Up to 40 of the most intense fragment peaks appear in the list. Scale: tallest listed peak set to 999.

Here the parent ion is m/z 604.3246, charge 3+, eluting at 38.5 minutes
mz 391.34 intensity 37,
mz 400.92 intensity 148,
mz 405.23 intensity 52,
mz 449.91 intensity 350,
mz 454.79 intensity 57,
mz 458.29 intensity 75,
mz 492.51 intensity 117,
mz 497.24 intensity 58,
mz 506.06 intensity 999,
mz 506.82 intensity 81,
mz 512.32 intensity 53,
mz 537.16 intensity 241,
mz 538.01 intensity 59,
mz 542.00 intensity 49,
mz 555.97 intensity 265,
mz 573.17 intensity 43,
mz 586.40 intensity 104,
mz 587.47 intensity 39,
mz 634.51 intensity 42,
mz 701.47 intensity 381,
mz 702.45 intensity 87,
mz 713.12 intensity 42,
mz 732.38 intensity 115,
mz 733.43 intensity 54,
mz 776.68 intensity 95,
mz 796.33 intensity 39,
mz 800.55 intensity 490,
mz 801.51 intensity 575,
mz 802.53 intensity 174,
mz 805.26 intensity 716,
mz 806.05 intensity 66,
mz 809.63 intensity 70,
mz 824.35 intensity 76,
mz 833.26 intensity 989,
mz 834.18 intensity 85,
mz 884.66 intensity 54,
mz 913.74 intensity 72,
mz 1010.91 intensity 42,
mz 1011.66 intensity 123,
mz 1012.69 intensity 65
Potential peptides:
#1 AMPKEMLPIVDKPTIQ, probability 90%
Mass error: -11.7 ppm; Bonds covered: 9 of 15; Observed mass: 1809.952 Da; Cleavage: one end was not made by the enzyme
Peaks accounted for: 506.06: y9^2, 833.26: b15^2, 805.26: y14^2, 801.51: b7, 800.55: y7, 701.47: y6, 449.91: b8^2, 555.97: b10^2 or b15^3, 537.16: y14^3, 802.53: b7 isotope, 400.92: y7^2, 1011.66: b9, 586.40: y5, 776.68: b14^2, 702.45: y6 isotope, 458.29: y4, 913.74: y8, 1012.69: b9 isotope, 587.47: y5 isotope

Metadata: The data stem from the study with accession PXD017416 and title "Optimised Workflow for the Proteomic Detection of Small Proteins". Origin (species): Bacillus subtilis subsp. subtilis str. 168. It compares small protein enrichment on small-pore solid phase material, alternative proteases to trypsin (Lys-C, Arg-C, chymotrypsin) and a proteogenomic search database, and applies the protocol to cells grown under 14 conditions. Conditions of this sample: strain: 168 trp+; material: cells (intracellular proteins); extract: Arg-C digest; method: LTQ Orbitrap Elite, CID. Peptides were produced with trypsin as the protease. Fragmentation used: CID. Fragment masses are of low resolution, good to about 0.5 m/z.